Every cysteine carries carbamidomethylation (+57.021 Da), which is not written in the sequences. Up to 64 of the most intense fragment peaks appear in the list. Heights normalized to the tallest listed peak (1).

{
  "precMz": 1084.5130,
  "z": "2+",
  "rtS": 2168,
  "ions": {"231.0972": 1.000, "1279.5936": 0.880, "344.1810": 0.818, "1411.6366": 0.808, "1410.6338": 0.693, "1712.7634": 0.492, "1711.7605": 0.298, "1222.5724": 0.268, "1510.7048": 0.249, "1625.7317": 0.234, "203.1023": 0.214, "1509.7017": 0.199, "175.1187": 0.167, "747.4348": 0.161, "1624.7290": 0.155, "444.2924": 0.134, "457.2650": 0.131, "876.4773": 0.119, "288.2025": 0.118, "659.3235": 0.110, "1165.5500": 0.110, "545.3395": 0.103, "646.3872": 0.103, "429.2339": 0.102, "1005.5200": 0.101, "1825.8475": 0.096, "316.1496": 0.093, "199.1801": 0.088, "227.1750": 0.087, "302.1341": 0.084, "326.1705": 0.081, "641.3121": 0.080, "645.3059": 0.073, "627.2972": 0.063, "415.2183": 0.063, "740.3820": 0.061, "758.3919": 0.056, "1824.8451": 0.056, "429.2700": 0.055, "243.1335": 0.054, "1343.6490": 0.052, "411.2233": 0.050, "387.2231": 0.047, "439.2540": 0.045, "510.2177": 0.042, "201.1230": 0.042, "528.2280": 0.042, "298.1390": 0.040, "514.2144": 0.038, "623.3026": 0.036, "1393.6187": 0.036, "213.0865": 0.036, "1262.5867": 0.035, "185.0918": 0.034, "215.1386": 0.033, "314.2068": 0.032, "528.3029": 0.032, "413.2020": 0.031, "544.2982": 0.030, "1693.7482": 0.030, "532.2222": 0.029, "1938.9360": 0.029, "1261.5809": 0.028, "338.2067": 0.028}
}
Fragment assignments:
- y1 +R, 175.1187
- y2 +I, 288.2025
- y4 +GV, 444.2924
- y5 +T, 545.3395
- y6 +T, 646.3872
- y7 +T, 747.4348
- y8 +E, 876.4773
- y9 +E, 1005.5200
- y10 +C, 1165.5500
- y11 +G, 1222.5724
- y12 +G, 1279.5936
- y13 +M, 1410.6338
- y14 +V, 1509.7017
- y15 +D, 1624.7290
- y16 +S, 1711.7605
- y17 +L, 1824.8451
- b2 +TE, 231.0972
- b3 +L, 344.1810
- b4 +L, 457.2650
- b5 +S, 544.2982
- b6 +D, 659.3235
- b7 +V, 758.3919
- y12-H2O, 1261.5809
- y13-NH3, 1393.6187
- y16-H2O, 1693.7482
- b2-H2O, 213.0865
- b3-H2O, 326.1705
- b4-H2O, 439.2540
- b6-H2O, 641.3121
- b7-H2O, 740.3820
- a2, 203.1023
- a4, 429.2700
- LL-CO internal, 199.1801
- LS internal, 201.1230
- EL-CO internal, 215.1386
- LL internal, 227.1750
- EL internal, 243.1335
- LSD-H2O internal, 298.1390
- SDV internal, 302.1341
- LLS internal, 314.2068
- LSD internal, 316.1496
- LSDV internal, 415.2183
- LLSD internal, 429.2339
- y12-H2O 13C, 1262.5867
- y13 13C, 1411.6366
- y14 13C, 1510.7048
- y15 13C, 1625.7317
- y16 13C, 1712.7634
- y17 13C, 1825.8475
First choice: TELLSDVMGGCEETTTGVIR
How sure: 0.99
Close rivals: none close
Modified residues: only the fixed ones
Chemical formula: C88H150N24O35S2
Mass error: -1.0 ppm
Matched intensity: 94%
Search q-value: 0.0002
Protein match: Adenosylhomocysteinase (ahcY, A3DEQ3)
Neutral mass: 2167.011 Da

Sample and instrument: Experimental condition: organism: SEM1b microbial consortium (Ruminiclostridium thermocellum, Coprothermobacter proteolyticus, Methanothermobacter thermautotrophicus and others); material: cells from culture; medium: spruce cellulose medium; time: 13 h. Digestion was done with trypsin. Fragment spectra were generated by HCD and measured on Q Exactive.